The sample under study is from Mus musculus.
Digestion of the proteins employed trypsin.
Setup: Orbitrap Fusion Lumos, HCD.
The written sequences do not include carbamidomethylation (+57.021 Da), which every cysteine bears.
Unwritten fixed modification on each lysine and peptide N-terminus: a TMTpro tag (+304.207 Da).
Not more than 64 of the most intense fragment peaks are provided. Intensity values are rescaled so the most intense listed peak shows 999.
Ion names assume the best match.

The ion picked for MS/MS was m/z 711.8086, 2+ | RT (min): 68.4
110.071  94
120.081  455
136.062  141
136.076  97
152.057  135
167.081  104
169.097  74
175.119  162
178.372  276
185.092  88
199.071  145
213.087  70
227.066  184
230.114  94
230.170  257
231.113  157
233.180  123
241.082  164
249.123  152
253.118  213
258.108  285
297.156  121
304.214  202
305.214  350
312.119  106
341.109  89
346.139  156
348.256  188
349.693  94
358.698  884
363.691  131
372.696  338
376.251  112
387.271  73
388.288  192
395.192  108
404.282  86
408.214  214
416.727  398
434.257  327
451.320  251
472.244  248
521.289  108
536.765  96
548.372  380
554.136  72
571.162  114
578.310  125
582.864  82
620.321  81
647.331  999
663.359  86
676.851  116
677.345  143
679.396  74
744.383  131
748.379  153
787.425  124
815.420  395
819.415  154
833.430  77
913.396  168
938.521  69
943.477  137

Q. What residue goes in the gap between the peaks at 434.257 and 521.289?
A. They sit 87.032 apart, and that matches serine (S) (residue mass 87.032).

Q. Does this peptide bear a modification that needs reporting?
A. Yes, the peptide is modified: phosphorylation on S4.

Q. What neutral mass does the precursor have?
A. Neutral mass = 2 × (m/z − 1.00728) = 1421.603 Da.

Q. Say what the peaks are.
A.
* 647.331 = b(4)-H3PO4
* 120.081 = Imm-F
* 815.420 = b(6)-H3PO4
* 305.214 = tag ion
* 434.257 = b(1)
* 253.118 = y(2)
* 913.396 = b(6)
* 943.477 = b(7)-H3PO4
* 744.383 = b(5)-H3PO4
* 578.310 = b(3)
* 297.156 = int(PAQ)
* 521.289 = b(2)

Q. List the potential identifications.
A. ESGS(+79.97)PAQEFS
Estimated probability: 0.99

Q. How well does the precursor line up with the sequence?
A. The error is -0.7 ppm relative to the theoretical m/z of 711.8091.

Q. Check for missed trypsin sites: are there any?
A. None were missed.

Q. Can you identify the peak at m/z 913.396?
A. At m/z 913.396: b(6), corresponding to the first 6 residues (ESGSPA), charge 1+.